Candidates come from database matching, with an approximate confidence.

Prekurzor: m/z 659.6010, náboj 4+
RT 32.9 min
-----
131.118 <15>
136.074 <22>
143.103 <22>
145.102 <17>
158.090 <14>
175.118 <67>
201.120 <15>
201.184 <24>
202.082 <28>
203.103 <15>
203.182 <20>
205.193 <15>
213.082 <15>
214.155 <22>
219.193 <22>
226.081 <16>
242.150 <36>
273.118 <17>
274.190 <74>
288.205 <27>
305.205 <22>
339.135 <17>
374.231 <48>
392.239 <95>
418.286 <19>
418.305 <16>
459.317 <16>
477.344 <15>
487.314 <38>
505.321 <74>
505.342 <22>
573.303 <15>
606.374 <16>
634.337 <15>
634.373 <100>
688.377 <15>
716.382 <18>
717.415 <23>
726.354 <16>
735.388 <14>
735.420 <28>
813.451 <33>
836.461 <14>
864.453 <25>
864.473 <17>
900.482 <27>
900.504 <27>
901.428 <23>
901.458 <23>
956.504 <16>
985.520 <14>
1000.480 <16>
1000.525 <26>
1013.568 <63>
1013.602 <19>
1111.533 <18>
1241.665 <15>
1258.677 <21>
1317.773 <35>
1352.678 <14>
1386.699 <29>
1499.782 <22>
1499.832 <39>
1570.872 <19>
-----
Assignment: [iTRAQ8plex]-SLETENSALQLQVTEREEVR (prob. 0.99)
Modifications: an iTRAQ 8-plex tag on the N-terminus | Chemical formula: C103[13C]7H187N32[15N]O41 | Calculated mass: 2634.3767 Da | Organism: Felis catus | Neutral mass: 2634.375 Da
Interpreted peaks: 158.090 y1-NH3, 175.118 y1, 202.082 internal-NS, 214.155 internal-LQ-CO, 242.150 internal-LQ, 273.118 internal-NSA, 274.190 y2, 392.239 b1, 487.314 b2-H2O, 505.321 b2, 573.303 y9 2+, 606.374 a3, 634.337 y16 3+, 634.373 b3, 688.377 y5, 717.415 b4-H2O, 735.420 b4, 864.453 b5, 901.428 y7-NH3, 1000.525 y8-NH3, 1241.665 y10-NH3, 1258.677 y10, 1499.832 y12, 1570.872 y13

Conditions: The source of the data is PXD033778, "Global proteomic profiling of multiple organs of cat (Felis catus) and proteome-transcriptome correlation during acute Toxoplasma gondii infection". Origin (species): Felis catus. Sample conditions: time: 7 days post-infection. Proteolysis: trypsin. Measured on TripleTOF 5600.